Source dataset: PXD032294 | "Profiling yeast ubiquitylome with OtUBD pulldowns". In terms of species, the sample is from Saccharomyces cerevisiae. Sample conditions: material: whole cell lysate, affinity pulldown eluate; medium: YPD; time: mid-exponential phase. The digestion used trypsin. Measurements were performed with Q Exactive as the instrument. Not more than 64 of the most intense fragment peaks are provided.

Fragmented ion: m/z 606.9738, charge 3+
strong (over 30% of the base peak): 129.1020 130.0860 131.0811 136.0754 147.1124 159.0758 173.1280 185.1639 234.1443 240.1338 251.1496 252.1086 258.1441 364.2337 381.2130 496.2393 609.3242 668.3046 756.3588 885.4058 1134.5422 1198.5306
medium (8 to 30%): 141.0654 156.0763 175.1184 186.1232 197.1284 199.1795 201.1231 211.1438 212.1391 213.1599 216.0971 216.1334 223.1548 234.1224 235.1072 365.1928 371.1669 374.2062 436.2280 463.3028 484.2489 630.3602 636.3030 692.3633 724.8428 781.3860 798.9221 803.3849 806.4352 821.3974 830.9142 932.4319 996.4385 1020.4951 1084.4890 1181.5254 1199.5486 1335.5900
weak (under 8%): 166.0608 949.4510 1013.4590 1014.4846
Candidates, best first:
#1 GTVLLHNAQEM(+15.99)LDFSK (confident, 99%)
Modifications: oxidation on M11
Monoisotopic mass: 1817.8982 Da
Protein: T-complex protein 1 subunit theta (CCT8, P47079)
Position in protein: 263-278
Taxon: Saccharomyces cerevisiae
Neutral mass: 1817.900 Da
Residues whose order the peaks leave open: G1-T2
Ions assigned:
* 129.1020 = y1-H2O
* 240.1338 = b3-H2O
* 381.2130 = y3
* 234.1443 = y2
* 251.1496 = internal LH
* 496.2393 = y4
* 609.3242 = y5
* 159.0758 = b2
* 147.1124 = y1
* 131.0811 = a2
* 185.1639 = internal VL-CO
* 756.3588 = y6
* 885.4058 = y7
* 1134.5422 = y10-CH4SO
* 364.2337 = internal LLH
* 668.3046 = y11++
* 1198.5306 = y10
* 252.1086 = internal HN
* 130.0860 = y1-NH3
* 173.1280 = internal TV-CO
* 258.1441 = b3
* 213.1599 = internal VL
* 692.3633 = y6-CH4SO
* 821.3974 = y7-CH4SO
* 636.3030 = y11-CH4SO++
* 1084.4890 = y9
* 1020.4951 = y9-CH4SO
* 724.8428 = y12++
* 798.9221 = y14-CH4SO++
* 141.0654 = b2-H2O
* 781.3860 = y13++
* 216.1334 = y2-H2O
* 223.1548 = internal LH-CO
* 463.3028 = internal VLLH
* 996.4385 = y8-NH3
* 235.1072 = internal FS
* 365.1928 = internal LHN
* 201.1231 = internal TV
* 830.9142 = y14++
* 436.2280 = internal LHNA
* 1335.5900 = y11
* 1013.4590 = y8